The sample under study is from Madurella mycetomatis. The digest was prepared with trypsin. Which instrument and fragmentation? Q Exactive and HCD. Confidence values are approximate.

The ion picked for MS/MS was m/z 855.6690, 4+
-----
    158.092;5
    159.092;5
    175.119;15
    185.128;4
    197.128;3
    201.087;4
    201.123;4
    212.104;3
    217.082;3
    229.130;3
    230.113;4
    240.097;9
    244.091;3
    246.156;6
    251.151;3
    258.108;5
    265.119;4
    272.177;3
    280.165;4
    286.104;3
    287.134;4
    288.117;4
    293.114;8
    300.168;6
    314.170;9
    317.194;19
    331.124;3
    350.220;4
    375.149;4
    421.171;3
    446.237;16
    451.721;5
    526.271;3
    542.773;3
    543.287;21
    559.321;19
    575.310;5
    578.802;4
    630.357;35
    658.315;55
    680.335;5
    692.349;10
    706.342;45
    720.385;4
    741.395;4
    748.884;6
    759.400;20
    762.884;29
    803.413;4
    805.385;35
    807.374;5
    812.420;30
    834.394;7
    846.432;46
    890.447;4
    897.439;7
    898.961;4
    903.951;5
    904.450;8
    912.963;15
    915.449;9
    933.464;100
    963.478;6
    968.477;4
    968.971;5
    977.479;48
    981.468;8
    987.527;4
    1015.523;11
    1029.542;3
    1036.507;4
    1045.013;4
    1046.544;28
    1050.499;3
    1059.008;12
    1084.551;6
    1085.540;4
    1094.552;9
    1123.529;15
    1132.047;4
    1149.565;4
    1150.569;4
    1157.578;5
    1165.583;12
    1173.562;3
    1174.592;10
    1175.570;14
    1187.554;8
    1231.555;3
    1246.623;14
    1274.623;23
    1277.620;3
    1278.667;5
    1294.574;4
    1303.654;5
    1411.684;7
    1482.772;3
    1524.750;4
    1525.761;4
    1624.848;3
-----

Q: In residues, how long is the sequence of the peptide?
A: 30 amino acid residues.

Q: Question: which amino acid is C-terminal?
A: Arginine, i.e. R.

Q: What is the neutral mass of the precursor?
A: 3418.647 Da, calculated as (m/z − 1.00728) × 4.

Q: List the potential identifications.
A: RATVDDFPLC[Carbamidomethyl]VHLVSNEYEQLSSEALEAAR (secure)

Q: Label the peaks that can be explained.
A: y9 = 933.464; b6 = 658.315; b17^2 = 977.479; y8 = 846.432; b12^2 = 706.342; y6 = 630.357; b7 = 805.385; b14^2 = 812.420; b13^2 = 762.884; y10 = 1046.544; b11 = 1274.623; b5 = 543.287; y7 = 759.400; y5 = 559.321; y3 = 317.194; y4 = 446.237; y1 = 175.119; b16^2 = 912.963; b19^2 = 1123.529; a11 = 1246.623; b18^2 = 1059.008; b9 = 1015.523; y11 = 1174.592; int(EAL) = 314.170; int(EQ-H2O) = 240.097; y9-H2O = 915.449; b20^2 = 1187.554; int(EY) = 293.114; b16-NH3^2 = 904.450; b12 = 1411.684; y3-NH3 = 300.168; y2 = 246.156; b17-NH3^2 = 968.971; y11-NH3 = 1157.578; int(EQ) = 258.108; b16-H2O^2 = 903.951; y1-NH3 = 158.092; b8^2 = 451.721; y12 = 1303.654; int(EQ-CO) = 230.113; int(EY-CO) = 265.119; y11-H2O^2 = 578.802; y7-H2O = 741.395; b13+i = 1525.761; int(PLC[Carbamidomethyl]VHL) = 720.385; y5^2 = 280.165; a9 = 987.527; b17-H2O^2 = 968.477; b14-H2O^2 = 803.413; int(VHL) = 350.220; int(EA) = 201.087; int(SEA) = 288.117; int(SSEA) = 375.149; int(AL) = 185.128; int(TV) = 201.123; b13 = 1524.750; y2-NH3 = 229.130; int(SNE) = 331.124; int(YEQ) = 421.171; b18-NH3^2 = 1050.499; int(SE) = 217.082; int(HL) = 251.151; int(NE) = 244.091

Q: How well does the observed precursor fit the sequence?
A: By calculation the m/z is 855.6689, which means an error of +0.2 ppm.

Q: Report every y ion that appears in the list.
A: y1, y2, y3, y4, y5, y6, y7, y8, y9, y10, y11 and y12.

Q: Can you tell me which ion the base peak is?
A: What appears at m/z 933.464 is y9, namely the last 9 residues (SSEALEAAR), charge 1+.

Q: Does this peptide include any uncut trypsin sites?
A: Yes, 1: after R1.